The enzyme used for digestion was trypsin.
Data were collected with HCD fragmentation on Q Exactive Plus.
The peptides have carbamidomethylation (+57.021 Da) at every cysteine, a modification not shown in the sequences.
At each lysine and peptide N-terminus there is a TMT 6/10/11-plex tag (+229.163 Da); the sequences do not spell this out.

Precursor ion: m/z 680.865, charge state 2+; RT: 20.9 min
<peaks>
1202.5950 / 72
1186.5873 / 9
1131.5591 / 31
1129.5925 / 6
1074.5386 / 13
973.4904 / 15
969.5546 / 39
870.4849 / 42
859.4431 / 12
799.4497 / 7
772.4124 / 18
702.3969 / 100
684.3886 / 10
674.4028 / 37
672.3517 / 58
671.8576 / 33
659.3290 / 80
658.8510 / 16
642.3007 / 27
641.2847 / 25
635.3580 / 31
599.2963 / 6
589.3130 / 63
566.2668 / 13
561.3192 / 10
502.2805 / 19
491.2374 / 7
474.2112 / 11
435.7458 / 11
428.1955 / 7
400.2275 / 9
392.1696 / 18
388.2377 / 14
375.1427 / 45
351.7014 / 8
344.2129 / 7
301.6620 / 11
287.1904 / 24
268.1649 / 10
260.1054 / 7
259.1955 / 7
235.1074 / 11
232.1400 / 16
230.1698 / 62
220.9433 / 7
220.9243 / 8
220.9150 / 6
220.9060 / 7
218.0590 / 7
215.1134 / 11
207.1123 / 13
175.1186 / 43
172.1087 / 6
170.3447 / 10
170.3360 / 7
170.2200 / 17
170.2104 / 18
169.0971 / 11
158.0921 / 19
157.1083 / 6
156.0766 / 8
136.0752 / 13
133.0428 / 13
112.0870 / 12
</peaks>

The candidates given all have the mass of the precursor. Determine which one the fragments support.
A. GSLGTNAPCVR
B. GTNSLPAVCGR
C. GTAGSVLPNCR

B = GTNSLPAVCGR. Matched b and y ion counts: 5 for A, 18 for B and 8 for C.

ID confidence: firm, 99%
Marked peaks:
- imm(R-NH3), 112.0870
- imm(C(cam)), 133.0428
- y1-H2O, 157.1083
- y1-NH3, 158.0921
- PA internal, 169.0971
- y1, 175.1186
- y2-NH3, 215.1134
- CG internal, 218.0590
- cleaved tag, 230.1698
- y2, 232.1400
- a1, 259.1955
- VC internal, 260.1054
- PAV internal, 268.1649
- b1, 287.1904
- y3-NH3, 375.1427
- b2, 388.2377
- y3, 392.1696
- PAVC internal, 428.1955
- y4-NH3, 474.2112
- y4, 491.2374
- b3, 502.2805
- a4, 561.3192
- b4, 589.3130
- y6-NH3, 642.3007
- y6, 659.3290
- p-H2O++, 671.8576
- p-NH3++, 672.3517
- a5, 674.4028
- b5-H2O, 684.3886
- b5, 702.3969
- y7, 772.4124
- b6, 799.4497
- y8, 859.4431
- b7, 870.4849
- b8, 969.5546
- y9, 973.4904
- y10, 1074.5386
- b9, 1129.5925